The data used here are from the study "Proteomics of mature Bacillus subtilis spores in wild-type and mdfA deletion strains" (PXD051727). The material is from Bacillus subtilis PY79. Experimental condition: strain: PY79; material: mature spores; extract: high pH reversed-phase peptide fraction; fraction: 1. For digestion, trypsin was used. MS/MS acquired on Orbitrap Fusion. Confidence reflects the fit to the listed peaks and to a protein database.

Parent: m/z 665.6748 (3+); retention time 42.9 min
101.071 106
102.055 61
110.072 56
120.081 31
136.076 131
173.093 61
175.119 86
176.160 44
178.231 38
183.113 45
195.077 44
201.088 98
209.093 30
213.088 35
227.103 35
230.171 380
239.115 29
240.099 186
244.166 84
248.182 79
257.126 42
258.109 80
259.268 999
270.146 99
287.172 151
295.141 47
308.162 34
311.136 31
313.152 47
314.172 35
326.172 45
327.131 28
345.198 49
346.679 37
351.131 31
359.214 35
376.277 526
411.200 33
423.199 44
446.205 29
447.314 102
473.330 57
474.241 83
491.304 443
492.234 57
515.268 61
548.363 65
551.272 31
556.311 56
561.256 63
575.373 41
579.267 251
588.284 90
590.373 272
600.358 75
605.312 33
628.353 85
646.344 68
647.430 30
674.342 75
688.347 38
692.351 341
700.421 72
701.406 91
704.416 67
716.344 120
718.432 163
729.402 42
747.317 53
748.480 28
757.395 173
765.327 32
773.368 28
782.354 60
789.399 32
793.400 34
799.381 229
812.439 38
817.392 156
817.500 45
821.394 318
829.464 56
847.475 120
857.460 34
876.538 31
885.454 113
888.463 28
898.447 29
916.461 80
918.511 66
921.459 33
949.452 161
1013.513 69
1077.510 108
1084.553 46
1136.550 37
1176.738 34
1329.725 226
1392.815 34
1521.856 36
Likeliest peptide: [+229.1629]-N[+0.9840]M[+15.9949]SIEQQAEQVDK[+229.1629] (prob. 99%)
Formula: C77[13C]8H141N19[15N]2O31S | Precursor error: -0.3 ppm | Share of listed intensity explained: 46% | Bonds covered: 12 of 12 | Taxon: Bacillus subtilis | Observed mass: 1994.003 Da
Peak labels: imm(Q) 101.071, imm(E) 102.055, whole tag 230.171, b1 345.198, y1 376.277, y2 491.304, b2 492.234, b3-CH4SO 515.268, a3 551.272, b3-H2O 561.256, b3 579.267, y3 590.373, b4-CH4SO 628.353, b4-H2O 674.342, b4 692.351, y4-H2O 700.421, y4-NH3 701.406, y4 718.432, b5-CH4SO 757.395, a5 793.400, b5 821.394, y5-H2O 829.464, y5 847.475, b6-CH4SO 885.454, y6 918.511, a6 921.459, b6 949.452, b7-CH4SO 1013.513, b7 1077.510, b8-CH4SO 1084.553